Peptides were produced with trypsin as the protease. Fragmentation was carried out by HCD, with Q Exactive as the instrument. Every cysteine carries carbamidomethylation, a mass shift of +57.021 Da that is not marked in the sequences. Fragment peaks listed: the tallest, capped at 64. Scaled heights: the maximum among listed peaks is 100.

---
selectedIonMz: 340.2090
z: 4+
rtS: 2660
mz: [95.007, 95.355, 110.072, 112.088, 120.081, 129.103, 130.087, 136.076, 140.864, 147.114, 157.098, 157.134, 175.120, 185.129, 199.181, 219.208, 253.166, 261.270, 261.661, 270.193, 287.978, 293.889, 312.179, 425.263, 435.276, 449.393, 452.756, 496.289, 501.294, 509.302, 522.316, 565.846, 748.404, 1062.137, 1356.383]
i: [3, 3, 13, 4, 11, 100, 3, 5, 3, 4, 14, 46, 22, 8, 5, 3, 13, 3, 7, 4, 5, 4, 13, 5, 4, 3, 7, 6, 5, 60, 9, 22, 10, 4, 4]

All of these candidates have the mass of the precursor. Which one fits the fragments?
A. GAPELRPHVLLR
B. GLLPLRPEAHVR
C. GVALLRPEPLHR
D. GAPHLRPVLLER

Result: C, GVALLRPEPLHR. A count of matched b and y ions gives 1 for A, 1 for B, 10 for C and 1 for D.

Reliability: 99%
Marked peaks:
110.072 → imm H
112.088 → imm R-NH3
129.103 → a2
157.098 → b2
157.134 → int. AL-CO
175.120 → y1
185.129 → int. AL
261.661 → y4++
270.193 → int. LR
312.179 → y2
425.263 → y3
452.756 → y7++
496.289 → int. LRPE
509.302 → y8++
522.316 → y4
565.846 → y9++
748.404 → y6